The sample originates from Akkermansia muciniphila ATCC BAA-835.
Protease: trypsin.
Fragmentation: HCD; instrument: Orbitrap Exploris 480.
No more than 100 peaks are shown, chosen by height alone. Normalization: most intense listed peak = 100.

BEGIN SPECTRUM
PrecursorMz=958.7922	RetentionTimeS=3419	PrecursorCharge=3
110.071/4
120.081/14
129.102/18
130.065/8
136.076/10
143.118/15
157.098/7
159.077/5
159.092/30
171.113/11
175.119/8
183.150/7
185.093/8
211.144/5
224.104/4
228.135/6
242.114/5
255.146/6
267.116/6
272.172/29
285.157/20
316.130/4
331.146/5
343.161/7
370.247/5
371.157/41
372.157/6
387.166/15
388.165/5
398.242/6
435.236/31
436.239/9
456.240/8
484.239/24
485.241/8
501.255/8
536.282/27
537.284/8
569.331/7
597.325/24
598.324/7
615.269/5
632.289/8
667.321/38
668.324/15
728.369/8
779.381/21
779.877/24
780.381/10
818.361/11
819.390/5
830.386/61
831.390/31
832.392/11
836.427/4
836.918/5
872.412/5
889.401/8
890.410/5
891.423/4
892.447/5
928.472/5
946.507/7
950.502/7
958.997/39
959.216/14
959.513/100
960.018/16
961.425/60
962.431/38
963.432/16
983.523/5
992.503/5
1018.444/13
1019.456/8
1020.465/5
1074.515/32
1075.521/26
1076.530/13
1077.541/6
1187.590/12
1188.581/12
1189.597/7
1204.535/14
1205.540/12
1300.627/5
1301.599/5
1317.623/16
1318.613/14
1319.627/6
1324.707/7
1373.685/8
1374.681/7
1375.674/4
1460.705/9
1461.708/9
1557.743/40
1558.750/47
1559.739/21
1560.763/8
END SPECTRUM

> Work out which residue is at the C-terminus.
R = arginine.

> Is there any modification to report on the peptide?
Modifications to report: none.

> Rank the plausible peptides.
GINLCMWAEWIPSGELLMYMTYPR - 99%

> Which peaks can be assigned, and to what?
175.119 -> y1, 272.172 -> y2, 435.236 -> y3, 536.282 -> y4, 667.321 -> y5, 830.386 -> y6, 961.425 -> y7, 1074.515 -> y8, 1187.590 -> y9, 1373.685 -> y11, 1460.705 -> y12, 1557.743 -> y13, 779.381 -> y13²⁺, 171.113 -> b2, 285.157 -> b3, 398.242 -> b4, 501.255 -> b5, 632.289 -> b6, 818.361 -> b7, 889.401 -> b8, 1018.444 -> b9, 1204.535 -> b10, 1317.623 -> b11, 1558.750 -> b14, 255.146 -> y2-NH3, 615.269 -> b6-NH3, 143.118 -> a2, 370.247 -> a4, 157.098 -> int(PS-CO), 183.150 -> int(IP-CO), 185.093 -> int(PS), 211.144 -> int(IP), 224.104 -> int(PSG-H2O), 228.135 -> int(IN), 242.114 -> int(PSG), 316.130 -> int(EW), 331.146 -> int(NLC), 371.157 -> int(PSGE), 387.166 -> int(WAE), 484.239 -> int(PSGEL), 597.325 -> int(PSGELL), 136.076 -> immonium Y, 159.092 -> immonium W, 372.157 -> int(PSGE) M+1, 436.239 -> y3 M+1, 485.241 -> int(PSGEL) M+1, 537.284 -> y4 M+1, 598.324 -> int(PSGELL) M+1, 668.324 -> y5 M+1, 779.877 -> y13²⁺ M+1, 780.381 -> y13²⁺ M+2, 831.390 -> y6 M+1, 832.392 -> y6 M+2, 890.410 -> b8 M+1, 962.431 -> y7 M+1, 963.432 -> y7 M+2, 1019.456 -> b9 M+1, 1020.465 -> b9 M+2, 1075.521 -> y8 M+1, 1076.530 -> y8 M+2, 1077.541 -> y8 M+3, 1205.540 -> b10 M+1, 1374.681 -> y11 M+1, 1375.674 -> y11 M+2, 1461.708 -> y12 M+1

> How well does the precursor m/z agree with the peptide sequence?
With a calculated m/z of 958.7877, the error comes to +4.7 ppm.